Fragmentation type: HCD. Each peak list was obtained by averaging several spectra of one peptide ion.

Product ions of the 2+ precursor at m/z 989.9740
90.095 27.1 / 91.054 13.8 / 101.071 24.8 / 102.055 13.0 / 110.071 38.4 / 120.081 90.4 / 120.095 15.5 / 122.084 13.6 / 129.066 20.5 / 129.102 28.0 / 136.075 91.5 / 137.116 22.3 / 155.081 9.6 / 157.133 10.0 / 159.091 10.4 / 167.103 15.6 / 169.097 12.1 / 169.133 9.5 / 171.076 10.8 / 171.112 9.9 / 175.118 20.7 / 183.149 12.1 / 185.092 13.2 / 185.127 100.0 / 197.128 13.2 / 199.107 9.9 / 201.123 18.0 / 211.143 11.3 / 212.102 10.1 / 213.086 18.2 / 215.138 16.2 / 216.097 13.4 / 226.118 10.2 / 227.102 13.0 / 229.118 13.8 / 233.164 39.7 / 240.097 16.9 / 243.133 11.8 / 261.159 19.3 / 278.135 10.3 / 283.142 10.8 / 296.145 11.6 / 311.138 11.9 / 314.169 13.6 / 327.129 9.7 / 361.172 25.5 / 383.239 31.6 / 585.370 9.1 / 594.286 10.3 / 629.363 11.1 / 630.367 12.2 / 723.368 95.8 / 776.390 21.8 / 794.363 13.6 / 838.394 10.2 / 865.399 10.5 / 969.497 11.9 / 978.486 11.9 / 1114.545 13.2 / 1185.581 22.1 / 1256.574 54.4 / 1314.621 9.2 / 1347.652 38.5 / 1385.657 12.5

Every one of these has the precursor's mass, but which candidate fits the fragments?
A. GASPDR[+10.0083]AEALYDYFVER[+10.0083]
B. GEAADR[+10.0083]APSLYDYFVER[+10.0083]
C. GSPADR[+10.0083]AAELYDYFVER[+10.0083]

Chosen: A (GASPDR[+10.0083]AEALYDYFVER[+10.0083]). How many b and y ions does each candidate match? 16 for A, 8 for B and 12 for C.

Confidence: 99%
Ions assigned: 185.127: y1; 723.368: y5; 136.075: Imm-Y; 120.081: Imm-F; 1256.574: b12; 101.071: a2; 1185.581: y9; 776.390: y12^2; 129.066: b2; 213.086: PD internal; 201.123: VE-28 internal; 229.118: VE internal; 314.169: y2; 794.363: b8; 216.097: b3; 185.092: SP internal; 1114.545: y8; 102.055: Imm-E; 1385.657: y11; 311.138: YF internal; 978.486: b10; 283.142: YF-28 internal; 865.399: b9; 594.286: b6; 838.394: y6; 1314.621: y10